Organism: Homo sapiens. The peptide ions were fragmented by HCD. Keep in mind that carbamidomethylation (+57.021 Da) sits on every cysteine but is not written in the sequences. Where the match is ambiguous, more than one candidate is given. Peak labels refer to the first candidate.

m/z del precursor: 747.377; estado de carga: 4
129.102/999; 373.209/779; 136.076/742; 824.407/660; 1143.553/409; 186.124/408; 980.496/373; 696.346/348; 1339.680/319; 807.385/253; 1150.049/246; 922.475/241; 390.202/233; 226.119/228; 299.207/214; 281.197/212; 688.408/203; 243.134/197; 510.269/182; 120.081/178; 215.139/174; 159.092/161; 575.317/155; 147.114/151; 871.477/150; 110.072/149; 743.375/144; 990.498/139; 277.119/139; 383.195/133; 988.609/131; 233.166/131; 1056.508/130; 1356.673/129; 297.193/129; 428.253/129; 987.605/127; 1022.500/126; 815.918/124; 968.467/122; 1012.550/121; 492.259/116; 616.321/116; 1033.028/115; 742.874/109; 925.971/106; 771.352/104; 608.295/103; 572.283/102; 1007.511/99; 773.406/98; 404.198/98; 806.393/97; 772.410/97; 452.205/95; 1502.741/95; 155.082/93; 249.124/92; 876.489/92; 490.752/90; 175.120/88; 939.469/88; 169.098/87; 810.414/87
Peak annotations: 110.072 (Imm-H); 120.081 (Imm-F); 129.102 (y_1-H2O); 136.076 (Imm-Y); 147.114 (y_1); 159.092 (Imm-W); 169.098 (b_2-NH3); 186.124 (b_2); 215.139 (int IE-CO); 243.134 (int IE); 249.124 (int EF-CO); 277.119 (int EF); 281.197 (b_3-H2O); 299.207 (b_3); 373.209 (y_3); 390.202 (int IEF); 404.198 (y_6-NH3++); 428.253 (b_4); 452.205 (int QWH); 490.752 (y_8++); 492.259 (y_4-H2O); 510.269 (y_4); 572.283 (y_9++); 575.317 (b_5); 688.408 (b_6); 696.346 (y_5); 742.874 (b_13++); 743.375 (y_12-NH3++); 806.393 (y_6-H2O); 807.385 (y_6-NH3); 815.918 (y_13++); 824.407 (y_6); 876.489 (b_8); 922.475 (b_16++); 925.971 (y_15++); 980.496 (y_8); 990.498 (y_16++); 1007.511 (b_9); 1143.553 (y_9); 1150.049 (y_19++); 1339.680 (y_11); 1356.673 (b_12); 1502.741 (y_12)
Peptide candidates: {"GKIEFISTMEGYKYPVYGVQWHPEK": 0.99}
Chemical formula: C141H204N32O38S | Explained intensity: 80% | Cleavages seen: 18 of 24 | From protein: Gamma-glutamyl hydrolase (GGH, Q92820) | Organism: Homo sapiens | Neutral mass: 2985.479 Da | Order taken from the database: G1-K2, S7-T8, G11-Y12, P15-V16, G18-V19, P23-E24